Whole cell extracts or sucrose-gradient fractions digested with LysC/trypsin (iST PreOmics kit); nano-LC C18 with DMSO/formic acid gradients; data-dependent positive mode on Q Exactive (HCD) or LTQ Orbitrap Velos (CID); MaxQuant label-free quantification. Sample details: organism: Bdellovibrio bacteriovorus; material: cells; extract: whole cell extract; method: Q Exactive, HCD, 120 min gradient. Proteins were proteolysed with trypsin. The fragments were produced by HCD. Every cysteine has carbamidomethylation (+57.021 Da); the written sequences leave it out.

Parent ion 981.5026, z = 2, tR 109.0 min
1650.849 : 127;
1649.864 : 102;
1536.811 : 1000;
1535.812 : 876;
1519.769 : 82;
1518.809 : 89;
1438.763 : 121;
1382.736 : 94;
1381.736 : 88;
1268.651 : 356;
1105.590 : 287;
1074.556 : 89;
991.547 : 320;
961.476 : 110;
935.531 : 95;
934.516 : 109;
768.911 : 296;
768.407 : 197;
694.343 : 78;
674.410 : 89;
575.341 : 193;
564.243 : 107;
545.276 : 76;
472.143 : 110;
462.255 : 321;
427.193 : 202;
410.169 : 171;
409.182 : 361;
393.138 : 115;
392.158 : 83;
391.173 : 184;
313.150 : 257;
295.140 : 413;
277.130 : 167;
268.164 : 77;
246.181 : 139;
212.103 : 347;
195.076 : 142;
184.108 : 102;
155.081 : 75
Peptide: NPTNPGLYNGPYVISEVK [70%]; NPTNPGLYNGPYVITDVK [30%]
The evidence is split between these peptides.
Neutral mass: 1960.991 Da
Peaks accounted for, taking the likeliest candidate: y2 246.18 | y4 462.26 | y5 575.34 | y6 674.41 | y8 934.52 | y9 991.55 | y10 1105.59 | y11 1268.65 | y12 1381.74 | y13 1438.76 | y14 1535.81 | y14^2 768.41 | y15 1649.86 | b2 212.10 | b3 313.15 | b4 427.19 | b2-17 195.08 | b3-18 295.14 | b4-18 409.18 | b4-17 410.17 | b6-17 564.24 | a2 184.11 | int(PG) 155.08 | int(PGL) 268.16 | y14^2 M+1 768.91 | y12 M+1 1382.74 | y14 M+1 1536.81